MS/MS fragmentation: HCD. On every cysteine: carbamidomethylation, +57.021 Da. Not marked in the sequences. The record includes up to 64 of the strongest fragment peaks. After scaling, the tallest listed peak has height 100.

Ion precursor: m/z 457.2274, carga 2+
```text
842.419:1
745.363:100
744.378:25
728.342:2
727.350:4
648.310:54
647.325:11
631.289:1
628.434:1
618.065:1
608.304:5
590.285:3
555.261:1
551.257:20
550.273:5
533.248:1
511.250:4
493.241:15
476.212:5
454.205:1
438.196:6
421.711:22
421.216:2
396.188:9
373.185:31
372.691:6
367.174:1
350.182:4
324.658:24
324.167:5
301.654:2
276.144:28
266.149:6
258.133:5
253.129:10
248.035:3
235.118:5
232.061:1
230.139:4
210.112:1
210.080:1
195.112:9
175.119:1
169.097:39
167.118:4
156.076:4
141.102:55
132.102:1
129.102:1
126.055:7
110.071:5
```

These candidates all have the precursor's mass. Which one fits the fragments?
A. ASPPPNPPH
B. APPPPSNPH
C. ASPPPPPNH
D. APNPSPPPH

Option B: APPPPSNPH.

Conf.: 0.99
Peak identities: imm(H) 110.071, a2 141.102, y1 156.076, int(PP-CO) 167.118, b2 169.097, int(PP) 195.112, y2-H2O 235.118, y2 253.129, b3 266.149, y6++ 324.658, y3 367.174, y7++ 373.185, int(PPSN) 396.188, y8++ 421.711, y4 454.205, int(PPPSN) 493.241, y5-H2O 533.248, y5 551.257, y6-NH3 631.289, y6 648.310, y7-H2O 727.350, y7-NH3 728.342, y7 745.363, y8 842.419